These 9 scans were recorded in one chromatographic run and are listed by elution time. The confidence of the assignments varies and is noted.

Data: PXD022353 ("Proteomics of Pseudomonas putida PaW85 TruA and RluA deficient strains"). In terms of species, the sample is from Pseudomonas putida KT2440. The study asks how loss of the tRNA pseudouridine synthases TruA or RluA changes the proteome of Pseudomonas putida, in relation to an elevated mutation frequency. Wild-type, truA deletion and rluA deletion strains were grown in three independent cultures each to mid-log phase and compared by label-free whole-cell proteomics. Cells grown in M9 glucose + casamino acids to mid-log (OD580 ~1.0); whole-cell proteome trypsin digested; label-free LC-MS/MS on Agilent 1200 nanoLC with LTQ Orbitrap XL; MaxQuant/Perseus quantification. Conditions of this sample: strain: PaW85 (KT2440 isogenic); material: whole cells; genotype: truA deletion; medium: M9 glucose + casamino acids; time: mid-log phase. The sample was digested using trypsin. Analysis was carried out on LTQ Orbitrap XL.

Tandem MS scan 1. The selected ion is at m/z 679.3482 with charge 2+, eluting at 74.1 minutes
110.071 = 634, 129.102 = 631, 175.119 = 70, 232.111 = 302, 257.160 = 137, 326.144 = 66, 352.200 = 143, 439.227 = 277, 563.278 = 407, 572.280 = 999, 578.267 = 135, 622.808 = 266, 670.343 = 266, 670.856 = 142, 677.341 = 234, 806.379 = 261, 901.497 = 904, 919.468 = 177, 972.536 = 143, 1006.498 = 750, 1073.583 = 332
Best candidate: LTHSLEVSC[Carbamidomethyl]VGR
ID confidence: secure
Theoretical neutral mass: 1356.6820 Da; From protein: Deoxyguanosinetriphosphate triphosphohydrolase-like protein (dgt, Q88L33); Order not fixed by the main ion series: S8-G11
Fragment ions: immonium H at 110.071, y1 at 175.119, int THS at 326.144, b3 at 352.200, b4 at 439.227, y10-18^2 at 563.278, y10^2 at 572.280, y5 at 578.267, y11^2 at 622.808, precursor-18^2 at 670.343, y6 at 677.341, y7 at 806.379, y8 at 919.468, y9 at 1006.498

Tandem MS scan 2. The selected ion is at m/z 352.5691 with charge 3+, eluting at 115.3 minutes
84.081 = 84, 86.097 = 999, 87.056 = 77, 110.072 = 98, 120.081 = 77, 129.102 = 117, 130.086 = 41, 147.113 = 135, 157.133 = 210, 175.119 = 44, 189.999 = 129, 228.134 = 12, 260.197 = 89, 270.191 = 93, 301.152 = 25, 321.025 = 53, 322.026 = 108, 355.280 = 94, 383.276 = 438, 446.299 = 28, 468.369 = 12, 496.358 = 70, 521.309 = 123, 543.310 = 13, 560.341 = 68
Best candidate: RLLINSVIK
ID confidence: secure
Theoretical neutral mass: 1054.6863 Da; From protein: Long-chain-fatty-acid--CoA ligase (fadD-I, Q88EB7); Order not fixed by the main ion series: R1-L2, S6-V7
Fragment ions: immonium K-17 at 84.081, immonium L/I at 86.097, immonium N at 87.056, y1-18 at 129.102, y1-17 at 130.086, y1 at 147.113, int IN at 228.134, y2 at 260.197, b2 at 270.191, int NSV at 301.152, a3 at 355.280, b3 at 383.276, y4 at 446.299, a4 at 468.369, b4 at 496.358, y5-17 at 543.310, y5 at 560.341

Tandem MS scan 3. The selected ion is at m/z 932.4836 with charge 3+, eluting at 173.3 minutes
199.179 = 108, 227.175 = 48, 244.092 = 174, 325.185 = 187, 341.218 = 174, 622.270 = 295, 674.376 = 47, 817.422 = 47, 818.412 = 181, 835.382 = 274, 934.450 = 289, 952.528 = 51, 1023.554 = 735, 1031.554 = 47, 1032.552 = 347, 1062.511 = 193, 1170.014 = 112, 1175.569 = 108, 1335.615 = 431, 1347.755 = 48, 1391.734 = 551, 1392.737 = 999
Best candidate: LSEQRPAGLAPLNIC[Carbamidomethyl]LQVNVSGEDSK
ID confidence: favoured
Not ruled out: LSEQRPAGLAPLNLC[Carbamidomethyl]LQVNVSGEDSK (outside chance)
The I/L forms fit the peaks equally well.
Fragment ions for the leading candidate: int LNI at 341.218, y6 at 622.270, b13^2 at 674.376, y8 at 835.382, y9 at 934.450, b9 at 952.528, b10 at 1023.554, y10 at 1062.511, y12 at 1335.615, b13 at 1347.755

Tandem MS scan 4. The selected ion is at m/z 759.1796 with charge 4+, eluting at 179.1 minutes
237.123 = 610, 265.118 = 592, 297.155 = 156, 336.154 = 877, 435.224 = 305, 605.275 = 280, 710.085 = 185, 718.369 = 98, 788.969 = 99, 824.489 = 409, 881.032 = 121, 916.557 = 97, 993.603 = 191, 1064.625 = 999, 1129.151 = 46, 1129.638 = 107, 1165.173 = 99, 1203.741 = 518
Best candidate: TYAVVATAEPAQAIAASSKPLPITLTAHLK
ID confidence: probable
Theoretical neutral mass: 3032.6910 Da; From protein: Uncharacterized protein (PP_1795, Q88LY1); Order not fixed by the main ion series: T1-Y2, V5-A8, P10-Q12, A16-K19, P20-L21, P22-K30
Fragment ions: a2 at 237.123, b2 at 265.118, int PAQ at 297.155, b3 at 336.154, b4 at 435.224, y21^3 at 710.085, y15^2 at 788.969, y16^2 at 824.489, y17^2 at 881.032, y18^2 at 916.557, y9 at 993.603, y21^2 at 1064.625, y22^2 at 1129.151, y11 at 1203.741

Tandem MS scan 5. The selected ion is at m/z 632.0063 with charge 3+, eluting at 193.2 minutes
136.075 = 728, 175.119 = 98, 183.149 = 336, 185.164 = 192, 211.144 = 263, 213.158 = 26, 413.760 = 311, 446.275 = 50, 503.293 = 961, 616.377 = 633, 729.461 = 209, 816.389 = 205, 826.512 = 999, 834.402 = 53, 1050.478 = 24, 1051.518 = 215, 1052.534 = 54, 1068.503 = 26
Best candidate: LTFQGDATYAPLLGTVAR
ID confidence: probable
Theoretical neutral mass: 1892.9996 Da; From protein: Methionine import ATP-binding protein MetN 1 (metN1, Q88RL5); Order not fixed by the main ion series: L1-T8, Y9-A10, T15-A17
Fragment ions: immonium Y at 136.075, y1 at 175.119, int PL-28 at 183.149, int PL at 211.144, y8^2 at 413.760, y4 at 446.275, y5 at 503.293, y6 at 616.377, y7 at 729.461, b8-18 at 816.389, y8 at 826.512, b8 at 834.402, b10-18 at 1050.478, b10 at 1068.503

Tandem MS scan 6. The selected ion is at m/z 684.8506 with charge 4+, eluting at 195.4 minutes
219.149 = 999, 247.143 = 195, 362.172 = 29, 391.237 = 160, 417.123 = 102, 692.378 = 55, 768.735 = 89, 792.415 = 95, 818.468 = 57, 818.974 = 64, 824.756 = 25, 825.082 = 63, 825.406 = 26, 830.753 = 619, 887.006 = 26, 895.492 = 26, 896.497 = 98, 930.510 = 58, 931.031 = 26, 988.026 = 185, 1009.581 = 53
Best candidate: FVDADDVDSHGTEILLLDLREHVK
ID confidence: probable
Theoretical neutral mass: 2735.3766 Da; From protein: ATP-binding protein (PP_3988, Q88FU4); Order not fixed by the main ion series: F1-V2, D5-V7, G11-L16, L19-K24
Fragment ions: a2 at 219.149, b2 at 247.143, b3 at 362.172, y6^2 at 391.237, int DADD at 417.123, y20^3 at 768.735, y21^3 at 792.415, y14^2 at 818.468, y14^2+i at 818.974, y22^3 at 830.753, y15^2 at 887.006, y7 at 896.497, y16^2 at 930.510, y17^2 at 988.026, y8 at 1009.581

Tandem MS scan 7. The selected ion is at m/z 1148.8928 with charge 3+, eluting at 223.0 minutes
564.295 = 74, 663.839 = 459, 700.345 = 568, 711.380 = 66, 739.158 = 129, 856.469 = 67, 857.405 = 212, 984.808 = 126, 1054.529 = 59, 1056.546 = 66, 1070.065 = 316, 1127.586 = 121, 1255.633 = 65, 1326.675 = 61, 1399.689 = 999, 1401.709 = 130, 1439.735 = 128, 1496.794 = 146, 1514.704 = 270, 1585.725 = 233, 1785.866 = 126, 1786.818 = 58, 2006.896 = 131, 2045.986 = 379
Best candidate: GRAFPDVLAEAQALGYAEADPTFDVEGIDAAHK
ID confidence: probable
Theoretical neutral mass: 3443.6634 Da; From protein: Homoserine dehydrogenase (hom, Q88MU8); Order not fixed by the main ion series: G1-L8, A9-E10, L14-G15, Y16-E18, P21-F23, D24-E26, G27-K33
Fragment ions: b11^2 at 564.295, b13^2 at 663.839, y13^2 at 700.345, y7 at 711.380, b8 at 856.469, y10 at 1054.529, b10 at 1056.546, b11 at 1127.586, b12 at 1255.633, b13 at 1326.675, y13 at 1399.689, b15 at 1496.794, y14 at 1514.704, y15 at 1585.725, b20 at 2045.986

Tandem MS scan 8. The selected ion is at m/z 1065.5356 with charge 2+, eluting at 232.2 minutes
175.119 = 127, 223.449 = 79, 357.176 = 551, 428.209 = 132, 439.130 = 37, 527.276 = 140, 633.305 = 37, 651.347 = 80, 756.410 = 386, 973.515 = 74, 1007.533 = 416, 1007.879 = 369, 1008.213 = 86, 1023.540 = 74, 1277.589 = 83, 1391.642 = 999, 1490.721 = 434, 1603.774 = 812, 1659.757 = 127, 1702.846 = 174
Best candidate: GEVAAVLVNNYYWYALER
ID confidence: probable
Theoretical neutral mass: 2129.0582 Da; From protein: Iron ABC transporter, periplasmic iron-binding protein (PP_4881, Q88DE5); Order not fixed by the main ion series: G1-A4, N10-W13, Y14-E17
Fragment ions: y1 at 175.119, b4 at 357.176, b5 at 428.209, b6 at 527.276, y5 at 651.347, y9 at 1277.589, y10 at 1391.642, y11 at 1490.721, y12 at 1603.774, y13 at 1702.846

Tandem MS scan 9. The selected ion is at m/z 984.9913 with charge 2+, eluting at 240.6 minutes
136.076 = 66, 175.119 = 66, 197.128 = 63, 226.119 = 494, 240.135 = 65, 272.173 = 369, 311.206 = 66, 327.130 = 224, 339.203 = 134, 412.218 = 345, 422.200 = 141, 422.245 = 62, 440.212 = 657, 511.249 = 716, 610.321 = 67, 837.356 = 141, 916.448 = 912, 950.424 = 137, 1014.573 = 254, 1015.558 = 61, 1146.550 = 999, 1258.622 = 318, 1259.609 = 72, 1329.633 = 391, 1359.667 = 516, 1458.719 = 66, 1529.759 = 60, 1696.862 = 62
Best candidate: [Gln->pyro-Glu]-QQSIAVTGWVPHWMFAK
ID confidence: probable
Theoretical neutral mass: 1967.9716 Da; From protein: Choline / betaine / carnitine ABC transporter-substrate binding protein BetX (betX, Q88M34); Order not fixed by the main ion series: Q1-S3, G8-V10, P11-K17
Fragment ions: int VP at 197.128, b3 at 327.130, a4 at 412.218, b4-18 at 422.200, b4 at 440.212, b5 at 511.249, b6 at 610.321, y7 at 916.448, y10 at 1258.622, y11 at 1359.667, y12 at 1458.719, y13 at 1529.759